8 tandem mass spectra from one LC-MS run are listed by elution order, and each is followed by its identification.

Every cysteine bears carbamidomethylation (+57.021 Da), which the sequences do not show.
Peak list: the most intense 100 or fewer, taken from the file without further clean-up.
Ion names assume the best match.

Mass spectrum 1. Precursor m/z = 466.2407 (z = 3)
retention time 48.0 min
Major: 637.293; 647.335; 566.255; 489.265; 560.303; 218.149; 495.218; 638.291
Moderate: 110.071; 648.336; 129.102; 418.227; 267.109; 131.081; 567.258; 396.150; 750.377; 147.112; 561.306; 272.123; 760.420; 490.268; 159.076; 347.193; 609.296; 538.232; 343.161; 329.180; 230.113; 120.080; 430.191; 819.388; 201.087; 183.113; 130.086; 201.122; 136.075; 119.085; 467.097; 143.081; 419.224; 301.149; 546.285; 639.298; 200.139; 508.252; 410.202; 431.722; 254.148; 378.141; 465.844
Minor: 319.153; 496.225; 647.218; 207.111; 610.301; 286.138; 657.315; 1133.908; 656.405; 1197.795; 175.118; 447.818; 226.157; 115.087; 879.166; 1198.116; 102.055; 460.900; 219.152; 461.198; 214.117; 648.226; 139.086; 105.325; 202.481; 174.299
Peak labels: 147.112 (y1 +K), 218.149 (y2 +A), 347.193 (y3 +E), 418.227 (y4 +A), 489.265 (y5 +A), 560.303 (y6 +A), 647.335 (y7 +S), 760.420 (y8 +L), 267.109 (b2 +HE), 396.150 (b3 +E), 495.218 (b4 +V), 566.255 (b5 +A), 637.293 (b6 +A), 319.153 (b6++), 750.377 (b7 +L), 129.102 (y1-H2O), 130.086 (y1-NH3), 200.139 (y2-H2O), 201.122 (y2-NH3), 329.180 (y3-H2O), 378.141 (b3-H2O), 410.202 (b8-H2O++), 609.296 (a6), 115.087 (int. AA-CO), 131.081 (int. SA-CO), 143.081 (int. AA), 159.076 (int. SA), 201.087 (int. AE), 214.117 (int. AAA), 230.113 (int. SAA), 272.123 (int. AAE), 301.149 (int. SAAA), 343.161 (int. AAAE), 102.055 (immonium E), 110.071 (immonium H), 219.152 (y2 isotope), 490.268 (y5 isotope), 496.225 (b4 isotope), 561.306 (y6 isotope), 567.258 (b5 isotope), 610.301 (a6 isotope), 638.291 (b6 isotope), 639.298 (b6 2nd isotope), 648.336 (y7 isotope)
Assignment: HEEVAALSAAAEAK
Posterior probability: 0.99
Not ruled out: n/a

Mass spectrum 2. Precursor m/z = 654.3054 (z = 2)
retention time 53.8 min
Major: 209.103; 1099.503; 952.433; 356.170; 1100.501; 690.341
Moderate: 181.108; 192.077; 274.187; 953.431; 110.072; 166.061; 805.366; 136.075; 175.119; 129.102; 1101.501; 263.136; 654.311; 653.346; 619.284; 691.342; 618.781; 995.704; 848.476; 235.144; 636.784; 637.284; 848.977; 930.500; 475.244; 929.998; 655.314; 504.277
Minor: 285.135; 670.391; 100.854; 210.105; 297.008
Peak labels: 175.119 (y1 +R), 274.187 (y2 +V), 504.277 (y4 +TE), 690.341 (y6 +GE), 805.366 (y7 +D), 952.433 (y8 +F), 1099.503 (y9 +F), 618.781 (y10++ +H), 209.103 (b2 +AH), 356.170 (b3 +F), 181.108 (a2), 285.135 (int. HF), 110.072 (immonium H), 210.105 (b2 isotope), 619.284 (y10++ isotope), 691.342 (y6 isotope), 953.431 (y8 isotope), 1100.501 (y9 isotope), 1101.501 (y9 2nd isotope)
Assignment: AHFFDGETEVR
Posterior probability: 0.99
Not ruled out: n/a

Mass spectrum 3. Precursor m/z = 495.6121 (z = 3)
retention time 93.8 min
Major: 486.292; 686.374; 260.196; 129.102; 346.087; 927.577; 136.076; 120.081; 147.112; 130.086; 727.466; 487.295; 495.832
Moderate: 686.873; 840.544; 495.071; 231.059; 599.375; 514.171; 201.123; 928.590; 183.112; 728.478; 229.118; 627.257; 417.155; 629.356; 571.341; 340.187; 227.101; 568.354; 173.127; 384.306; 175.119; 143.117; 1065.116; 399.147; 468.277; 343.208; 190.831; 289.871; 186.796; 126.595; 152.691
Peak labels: 147.112 (y1 +K), 260.196 (y2 +L), 486.292 (y4 +PE), 599.375 (y5 +L), 727.466 (y6 +K), 840.544 (y7 +L), 927.577 (y8 +S), 571.341 (y10++ +DV), 686.374 (y12++ +DD), 229.118 (b2 +ID), 129.102 (y1-H2O), 130.086 (y1-NH3), 468.277 (y4-H2O), 627.257 (b6-H2O), 201.123 (a2), 227.101 (int. PE), 231.059 (int. DD), 340.187 (int. LPE), 346.087 (int. DDD), 487.295 (y4 isotope), 686.873 (y12++ isotope)
Assignment: IDDDVSLKLPELK
Posterior probability: 0.99
Not ruled out: n/a

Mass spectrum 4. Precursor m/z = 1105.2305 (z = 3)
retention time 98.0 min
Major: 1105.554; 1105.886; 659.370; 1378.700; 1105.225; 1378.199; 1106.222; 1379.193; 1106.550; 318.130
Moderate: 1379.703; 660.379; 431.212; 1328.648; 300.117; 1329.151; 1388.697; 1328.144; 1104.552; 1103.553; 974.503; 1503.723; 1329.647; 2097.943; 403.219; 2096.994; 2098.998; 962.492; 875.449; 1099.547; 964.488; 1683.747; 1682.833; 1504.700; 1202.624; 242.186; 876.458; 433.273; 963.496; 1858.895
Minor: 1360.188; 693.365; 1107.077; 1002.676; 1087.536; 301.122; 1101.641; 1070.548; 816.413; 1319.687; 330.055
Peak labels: 433.273 (y4), 659.370 (y6 +PE), 875.449 (y8 +TD), 974.503 (y9 +V), 1103.553 (y10 +E), 1202.624 (y11 +V), 1388.697 (y12 +W), 1503.723 (y13 +D), 816.413 (y14++ +K), 1070.548 (y19++), 1378.199 (y26++), 318.130 (b3 +TSE), 431.212 (b4 +I), 1087.536 (b11), 1682.833 (b17), 1328.144 (b25++), 300.117 (b3-H2O), 403.219 (a4), 1099.547 (precursor-NH3+++), 1105.225 (precursor+++), 242.186 (int. IK), 301.122 (b3-H2O isotope), 660.379 (y6 isotope), 876.458 (y8 isotope), 1104.552 (y10 isotope), 1105.554 (precursor+++ isotope), 1105.886 (precursor+++ 2nd isotope), 1106.222 (precursor+++ 3rd isotope), 1328.648 (b25++ isotope), 1329.151 (b25++ 2nd isotope), 1329.647 (b25++ 3rd isotope), 1378.700 (y26++ isotope), 1379.193 (y26++ 2nd isotope), 1379.703 (y26++ 3rd isotope)
Assignment: TSEIKPSGTGESPLANIKDWVEVTDPETGKK
Posterior probability: 0.90
Not ruled out: n/a

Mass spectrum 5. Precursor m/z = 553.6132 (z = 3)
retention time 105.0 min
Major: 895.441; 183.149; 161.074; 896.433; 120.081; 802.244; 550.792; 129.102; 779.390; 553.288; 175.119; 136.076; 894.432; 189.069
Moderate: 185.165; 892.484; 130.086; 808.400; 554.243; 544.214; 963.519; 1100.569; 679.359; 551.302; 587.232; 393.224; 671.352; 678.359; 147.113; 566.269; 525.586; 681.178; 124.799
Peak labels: 147.113 (y1 +K), 779.390 (y7), 892.484 (y8 +I), 963.519 (y9 +A), 1100.569 (y10 +H), 550.792 (y10++), 671.352 (y13++ +AAV), 189.069 (b2 +GM), 129.102 (y1-H2O), 130.086 (y1-NH3), 161.074 (a2), 120.081 (immonium F)
Assignment: GMEAAVHAIGDLAFEK
Posterior probability: 0.90
Not ruled out: n/a

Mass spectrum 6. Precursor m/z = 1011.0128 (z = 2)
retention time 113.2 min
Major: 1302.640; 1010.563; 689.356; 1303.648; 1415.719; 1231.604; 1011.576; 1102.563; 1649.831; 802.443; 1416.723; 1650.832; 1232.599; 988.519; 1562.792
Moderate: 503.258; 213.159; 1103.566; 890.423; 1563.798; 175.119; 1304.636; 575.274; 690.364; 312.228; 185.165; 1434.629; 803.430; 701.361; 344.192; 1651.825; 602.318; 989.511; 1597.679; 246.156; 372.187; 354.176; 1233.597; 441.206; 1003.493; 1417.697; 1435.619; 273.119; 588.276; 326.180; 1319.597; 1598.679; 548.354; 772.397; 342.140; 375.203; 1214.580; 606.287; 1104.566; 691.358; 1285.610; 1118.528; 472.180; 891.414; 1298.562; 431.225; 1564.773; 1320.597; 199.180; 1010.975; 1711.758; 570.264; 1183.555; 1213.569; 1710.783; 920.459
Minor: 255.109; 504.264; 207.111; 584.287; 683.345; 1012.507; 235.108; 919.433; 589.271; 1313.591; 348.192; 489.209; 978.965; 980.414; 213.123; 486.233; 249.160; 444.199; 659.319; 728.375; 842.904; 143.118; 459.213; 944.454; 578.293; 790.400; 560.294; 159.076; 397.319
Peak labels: 175.119 (y1 +R), 246.156 (y2 +A), 375.203 (y3 +E), 503.258 (y4 +Q), 602.318 (y5 +V), 689.356 (y6 +S), 802.443 (y7 +I), 988.519 (y8 +W), 1102.563 (y9 +N), 1231.604 (y10 +E), 1302.640 (y11 +A), 1415.719 (y12 +L), 1562.792 (y13 +F), 1649.831 (y14 +S), 159.076 (b2 +GT), 273.119 (b4 +GG), 372.187 (b5 +V), 459.213 (b6 +S), 606.287 (b7 +F), 790.400 (b9 +LA), 486.233 (y4-NH3), 1214.580 (y10-NH3), 1285.610 (y11-NH3), 255.109 (b4-H2O), 354.176 (b5-H2O), 441.206 (b6-H2O), 588.276 (b7-H2O), 701.361 (b8-H2O), 772.397 (b9-H2O), 344.192 (a5), 431.225 (a6), 578.293 (a7), 207.111 (int. SF-CO), 235.108 (int. SF), 348.192 (int. SFL), 504.264 (y4 isotope), 690.364 (y6 isotope), 1103.566 (y9 isotope), 1104.566 (y9 2nd isotope), 1232.599 (y10 isotope), 1233.597 (y10 2nd isotope), 1303.648 (y11 isotope), 1416.723 (y12 isotope), 1563.798 (y13 isotope), 1650.832 (y14 isotope), 1651.825 (y14 2nd isotope)
Assignment: GTGGVSFLAENWISVQEAR
Posterior probability: 0.99
Not ruled out: n/a
Probably mixed in: LVVLYDSNDISLDGDLDR, 2+, precursor 1011.51. Ions: 213.159 (b2), 312.228 (b3), 575.274 (y5), 890.423 (y8), 1118.528 (y10), 1319.597 (y12), 1434.629 (y13), 1710.783 (y15)

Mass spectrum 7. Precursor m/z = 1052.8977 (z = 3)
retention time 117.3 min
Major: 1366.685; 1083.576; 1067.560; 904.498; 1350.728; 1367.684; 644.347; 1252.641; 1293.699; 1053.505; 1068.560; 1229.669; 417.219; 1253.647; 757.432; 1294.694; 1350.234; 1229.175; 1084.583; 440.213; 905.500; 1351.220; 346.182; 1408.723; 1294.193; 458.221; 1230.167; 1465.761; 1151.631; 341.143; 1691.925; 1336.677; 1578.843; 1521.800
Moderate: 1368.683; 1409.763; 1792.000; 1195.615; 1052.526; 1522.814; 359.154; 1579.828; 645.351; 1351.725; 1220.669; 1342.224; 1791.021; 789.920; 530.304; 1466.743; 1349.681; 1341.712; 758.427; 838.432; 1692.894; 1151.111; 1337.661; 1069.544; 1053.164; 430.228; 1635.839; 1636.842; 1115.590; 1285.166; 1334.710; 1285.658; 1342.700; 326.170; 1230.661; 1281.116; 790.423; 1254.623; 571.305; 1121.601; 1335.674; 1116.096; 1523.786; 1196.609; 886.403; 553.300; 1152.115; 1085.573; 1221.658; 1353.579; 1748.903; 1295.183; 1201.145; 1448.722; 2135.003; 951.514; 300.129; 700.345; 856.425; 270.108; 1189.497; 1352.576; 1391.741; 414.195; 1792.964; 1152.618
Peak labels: 346.182 (y4), 417.219 (y5 +A), 530.304 (y6 +I), 644.347 (y7 +N), 757.432 (y8 +I), 904.498 (y9 +F), 1067.560 (y10 +Y), 1195.615 (y11 +Q), 1252.641 (y12 +G), 1366.685 (y13 +N), 1465.761 (y14 +V), 1635.839 (y16 +GL), 1748.903 (y17 +I), 1115.590 (y21++), 1151.111 (y22++ +A), 1229.175 (y24++ +GV), 1350.234 (y26++ +IE), 359.154 (b4), 458.221 (b5 +V), 571.305 (b6 +I), 700.345 (b7 +E), 856.425 (b9 +GV), 1083.576 (b11 +AR), 1293.699 (b13 +PI), 1408.723 (b14 +D), 1521.800 (b15 +I), 1578.843 (b16 +G), 789.920 (b16++), 1691.925 (b17 +L), 1791.021 (b18 +V), 1349.681 (y13-NH3), 1448.722 (y14-NH3), 1220.669 (y24-NH3++), 1285.166 (y25-NH3++), 1341.712 (y26-NH3++), 341.143 (b4-H2O), 440.213 (b5-H2O), 553.300 (b6-H2O), 838.432 (b9-H2O), 430.228 (a5), 300.129 (int. NGQ), 326.170 (int. PID), 645.351 (y7 isotope), 790.423 (b16++ isotope), 905.500 (y9 isotope), 1068.560 (y10 isotope), 1084.583 (b11 isotope), 1116.096 (y21++ isotope), 1196.609 (y11 isotope), 1229.669 (y24++ isotope), 1230.167 (y24++ 2nd isotope), 1230.661 (y24++ 3rd isotope), 1253.647 (y12 isotope), 1285.658 (y25-NH3++ isotope), 1294.694 (b13 isotope), 1342.224 (y26-NH3++ isotope), 1350.728 (y26++ isotope), 1351.220 (y26++ 2nd isotope), 1351.725 (y26++ 3rd isotope), 1367.684 (y13 isotope), 1368.683 (y13 2nd isotope), 1522.814 (b15 isotope), 1636.842 (y16 isotope)
Assignment: AADTVIEGVARPIDIGLVNGQYFINIAGGGR
Posterior probability: 0.99
Not ruled out: n/a

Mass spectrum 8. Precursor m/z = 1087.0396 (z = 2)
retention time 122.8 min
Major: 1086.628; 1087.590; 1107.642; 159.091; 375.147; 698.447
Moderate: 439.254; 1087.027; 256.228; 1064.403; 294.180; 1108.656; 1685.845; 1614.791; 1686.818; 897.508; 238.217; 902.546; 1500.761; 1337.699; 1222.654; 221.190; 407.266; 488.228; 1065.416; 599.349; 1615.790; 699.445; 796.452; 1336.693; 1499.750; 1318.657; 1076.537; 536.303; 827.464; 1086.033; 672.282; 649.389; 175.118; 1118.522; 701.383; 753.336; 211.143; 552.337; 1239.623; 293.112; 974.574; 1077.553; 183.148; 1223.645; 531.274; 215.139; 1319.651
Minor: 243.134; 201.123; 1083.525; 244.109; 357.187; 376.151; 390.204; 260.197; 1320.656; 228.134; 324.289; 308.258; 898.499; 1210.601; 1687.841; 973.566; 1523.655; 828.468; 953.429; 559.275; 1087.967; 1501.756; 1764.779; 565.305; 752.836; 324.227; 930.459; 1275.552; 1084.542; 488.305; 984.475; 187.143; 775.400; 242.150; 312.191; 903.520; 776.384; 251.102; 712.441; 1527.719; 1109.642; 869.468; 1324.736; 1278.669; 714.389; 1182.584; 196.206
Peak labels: 294.180 (y2 +FK), 407.266 (y3 +L), 536.303 (y4 +E), 649.389 (y5 +L), 796.452 (y6 +F), 897.508 (y7 +T), 1107.642 (y9 +PI), 1222.654 (y10 +D), 1336.693 (y11 +N), 1499.750 (y12 +Y), 1614.791 (y13 +D), 1685.845 (y14 +A), 375.147 (b3 +MGW), 488.228 (b4 +L), 559.275 (b5 +A), 984.475 (y16-NH3++), 531.274 (a5), 1087.027 (precursor++), 312.191 (int. PIT), 357.187 (int. GWL), 701.383 (int. PITFLE), 159.091 (immonium W), 376.151 (b3 isotope), 1337.699 (y11 isotope), 1500.761 (y12 isotope), 1501.756 (y12 2nd isotope), 1615.790 (y13 isotope)
Assignment: MGWLADYNDPITFLELFK
Posterior probability: 0.99
Not ruled out: n/a

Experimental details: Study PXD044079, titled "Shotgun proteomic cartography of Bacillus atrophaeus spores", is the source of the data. Sample organism: Bacillus atrophaeus ATCC 9372. Sample details: strain: ATCC 9372; material: spores; extract: SDS-PAGE single band, trypsin digest. Peptides were produced with trypsin as the protease. Measurements were performed with Q Exactive HF as the instrument.